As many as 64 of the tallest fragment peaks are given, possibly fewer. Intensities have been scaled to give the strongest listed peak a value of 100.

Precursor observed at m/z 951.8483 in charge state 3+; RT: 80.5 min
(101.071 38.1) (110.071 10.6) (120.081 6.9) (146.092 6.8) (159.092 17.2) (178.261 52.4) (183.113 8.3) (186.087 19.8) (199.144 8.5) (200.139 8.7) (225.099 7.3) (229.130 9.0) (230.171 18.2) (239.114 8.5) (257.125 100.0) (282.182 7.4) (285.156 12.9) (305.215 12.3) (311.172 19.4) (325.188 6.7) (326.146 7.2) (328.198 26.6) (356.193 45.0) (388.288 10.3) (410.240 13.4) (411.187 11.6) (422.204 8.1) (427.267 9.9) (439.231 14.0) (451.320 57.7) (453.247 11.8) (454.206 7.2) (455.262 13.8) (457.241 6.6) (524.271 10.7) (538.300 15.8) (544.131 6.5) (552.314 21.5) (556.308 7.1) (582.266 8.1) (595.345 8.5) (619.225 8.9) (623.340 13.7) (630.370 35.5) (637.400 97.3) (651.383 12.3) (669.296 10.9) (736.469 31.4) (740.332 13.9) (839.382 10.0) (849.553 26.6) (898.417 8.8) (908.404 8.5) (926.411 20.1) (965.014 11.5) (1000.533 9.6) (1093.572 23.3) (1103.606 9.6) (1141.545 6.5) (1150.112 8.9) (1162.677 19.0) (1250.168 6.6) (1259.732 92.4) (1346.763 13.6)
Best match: AGQVVTIWASGAGATHSPPTDLVWK(tmtpro) (90%)
Modifications: a TMTpro tag on K25 | Calculated monoisotopic mass: 2852.5146 Da | Cleavages seen: 11 of 24 | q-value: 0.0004 | Protein match: Prelamin-A/C (Lmna, P48678) | Protein positions: 491-515
Peak annotations: 101.07 is a2, 110.07 is immonium H, 159.09 is immonium W, 186.09 is int. GQ, 199.14 is int. VV, 225.10 is int. HS, 229.13 is a3, 239.11 is b3-H2O, 257.13 is b3, 285.16 is int. GQV, 305.22 is tag ion, 326.15 is int. THS, 328.20 is a4, 356.19 is b4, 411.19 is int. PPTD, 427.27 is a5, 451.32 is y1, 455.26 is b5, 524.27 is int. PPTDL, 538.30 is b6-H2O, 556.31 is b6, 623.34 is int. PPTDLV, 630.37 is y8^2+, 637.40 is y2, 651.38 is b7-H2O, 736.47 is y3, 849.55 is y4, 1162.68 is y7, 1259.73 is y8, 1346.76 is y9

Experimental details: The sample comes from Mus musculus. The sample: material: heart. The protease used was trypsin. Fragmentation was carried out by HCD, with Orbitrap Fusion Lumos as the instrument.